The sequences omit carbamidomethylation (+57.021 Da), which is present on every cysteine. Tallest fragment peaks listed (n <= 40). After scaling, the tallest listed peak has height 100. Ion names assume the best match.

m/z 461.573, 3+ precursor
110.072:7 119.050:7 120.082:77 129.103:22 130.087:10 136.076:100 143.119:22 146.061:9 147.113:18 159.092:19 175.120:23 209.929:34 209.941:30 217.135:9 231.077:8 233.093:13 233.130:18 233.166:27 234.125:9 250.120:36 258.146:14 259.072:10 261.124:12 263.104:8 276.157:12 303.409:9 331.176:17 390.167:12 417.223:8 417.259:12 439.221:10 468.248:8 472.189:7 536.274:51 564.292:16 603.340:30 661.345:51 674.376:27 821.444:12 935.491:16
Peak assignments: 120.08 = Imm-F; 136.08 = Imm-Y; 159.09 = Imm-W; 175.12 = y1; 250.12 = a2; 417.26 = y3; 468.25 = y7^2+; 603.34 = y4; 674.38 = y5; 821.44 = y6; 935.49 = y7
Matches:
1. NYGINFAWNKR (very high)
Mods: none
Chemical formula: C64H91N19O16
Calculated mass: 1381.6891 Da
Bonds covered: 6 of 10
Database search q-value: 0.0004
Observed mass: 1381.697 Da

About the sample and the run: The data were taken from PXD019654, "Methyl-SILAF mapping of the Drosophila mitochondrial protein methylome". Organism: Drosophila melanogaster. The proteins were cleaved with trypsin. MS/MS fragmentation: HCD.